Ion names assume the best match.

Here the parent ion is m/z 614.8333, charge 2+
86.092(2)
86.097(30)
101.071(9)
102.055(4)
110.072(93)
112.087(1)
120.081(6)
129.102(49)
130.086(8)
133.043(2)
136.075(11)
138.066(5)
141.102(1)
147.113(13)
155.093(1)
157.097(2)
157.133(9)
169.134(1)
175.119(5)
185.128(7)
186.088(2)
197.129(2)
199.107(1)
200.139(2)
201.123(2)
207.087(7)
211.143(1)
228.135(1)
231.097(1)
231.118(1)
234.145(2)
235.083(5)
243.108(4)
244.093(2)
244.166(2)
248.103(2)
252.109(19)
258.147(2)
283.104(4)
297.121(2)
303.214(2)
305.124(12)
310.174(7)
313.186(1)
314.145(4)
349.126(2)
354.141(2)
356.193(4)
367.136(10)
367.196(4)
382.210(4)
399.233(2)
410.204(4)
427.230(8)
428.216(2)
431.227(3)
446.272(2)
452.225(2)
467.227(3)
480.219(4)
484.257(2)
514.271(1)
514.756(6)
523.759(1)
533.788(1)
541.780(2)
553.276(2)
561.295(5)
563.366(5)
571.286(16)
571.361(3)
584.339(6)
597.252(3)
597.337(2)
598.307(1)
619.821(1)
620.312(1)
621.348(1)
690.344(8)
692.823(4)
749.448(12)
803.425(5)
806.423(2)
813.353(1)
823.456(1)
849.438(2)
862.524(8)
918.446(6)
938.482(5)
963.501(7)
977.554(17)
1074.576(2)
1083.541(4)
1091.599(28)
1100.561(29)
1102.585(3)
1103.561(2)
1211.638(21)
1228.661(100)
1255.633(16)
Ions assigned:
- y1 +K, 147.11
- y2 +R, 303.21
- y4 +FI, 563.37
- y5 +W, 749.45
- y6 +I, 862.52
- y7 +D, 977.55
- y8 +N, 1091.60
- b2 +HN, 252.11
- b3 +D, 367.14
- b4 +I, 480.22
- b8++, 541.78
- y1-H2O, 129.10
- y1-NH3, 130.09
- y8-NH3, 1074.58
- b2-NH3, 235.08
- b3-H2O, 349.13
- a4, 452.23
- prec, 1228.66
- imm L/I, 86.10
- imm H, 110.07
- imm R-NH3, 112.09
- imm F, 120.08
Top hit: HNDIWFIRK, probability 0.99
Modifications: none | Molecular formula: C58H85N17O13 | Monoisotopic mass: 1227.6513 Da | Mass error: +0.6 ppm | Share of listed intensity explained: 56% | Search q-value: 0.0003 | Protein: HEBP2 protein (NEMVEDRAFT_v1g125664, A7SP48) | Protein's organism: Nematostella vectensis | Residues the ladder does not order: F6-I7

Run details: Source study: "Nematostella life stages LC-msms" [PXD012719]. The sample is from Nematostella vectensis. Proteolysis was carried out with trypsin. Instrument for these spectra: Q Exactive. Multiply charged fragments may be listed at their singly charged m/z, since the data were charge-deconvoluted.